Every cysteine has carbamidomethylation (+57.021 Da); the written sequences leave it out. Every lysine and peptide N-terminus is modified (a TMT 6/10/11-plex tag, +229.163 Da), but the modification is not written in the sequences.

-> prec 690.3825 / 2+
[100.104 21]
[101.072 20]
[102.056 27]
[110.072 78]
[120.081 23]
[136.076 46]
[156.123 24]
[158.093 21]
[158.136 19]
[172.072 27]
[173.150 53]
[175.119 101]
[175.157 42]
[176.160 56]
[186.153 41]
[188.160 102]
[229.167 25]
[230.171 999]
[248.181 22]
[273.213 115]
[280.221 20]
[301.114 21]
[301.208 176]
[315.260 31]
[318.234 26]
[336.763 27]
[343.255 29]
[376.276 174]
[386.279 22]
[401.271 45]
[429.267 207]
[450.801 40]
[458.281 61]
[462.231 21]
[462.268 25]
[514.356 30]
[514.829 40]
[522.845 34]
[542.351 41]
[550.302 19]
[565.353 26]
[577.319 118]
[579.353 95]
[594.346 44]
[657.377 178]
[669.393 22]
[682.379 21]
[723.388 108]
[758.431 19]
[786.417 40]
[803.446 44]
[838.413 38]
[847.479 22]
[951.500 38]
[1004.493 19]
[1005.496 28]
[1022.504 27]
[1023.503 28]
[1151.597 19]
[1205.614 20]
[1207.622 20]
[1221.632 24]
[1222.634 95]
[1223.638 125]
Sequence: AQLDEW[+31.9898]K
Conf.: probable
Competing matches: nothing close
Modifications: dioxidation on W6
Molecular formula: C56[13C]8H100N12[15N]2O19
Explained intensity: 58%
Bonds covered: 6 of 6
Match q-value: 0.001
Neutral mass: 1378.750 Da
Assignments:
imm(Q): 101.07
imm(E): 102.06
intact tag: 230.17
a1: 273.21
b1: 301.21
y1: 376.28
a2: 401.27
b2: 429.27
a3: 514.36
b3: 542.35
y2-NH3: 577.32
y2: 594.35
b4: 657.38
y3: 723.39
a5: 758.43
b5: 786.42
y4: 838.41
y5: 951.50
b6: 1004.49

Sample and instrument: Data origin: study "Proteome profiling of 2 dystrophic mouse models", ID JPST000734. Sample: Mus musculus. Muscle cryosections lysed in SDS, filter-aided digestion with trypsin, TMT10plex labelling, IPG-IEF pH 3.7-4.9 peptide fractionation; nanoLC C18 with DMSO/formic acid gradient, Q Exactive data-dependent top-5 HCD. Sample conditions: strain: C57BL/6 background; material: tibialis anterior muscle; health: mixed: healthy and Duchenne muscular dystrophy models; multiplexed genotypes: wild type, mdx, mdx52 (3 mice each); fraction: IEF fraction 45. The digesting enzyme was trypsin. The instrument was Q Exactive, and the fragmentation method was HCD.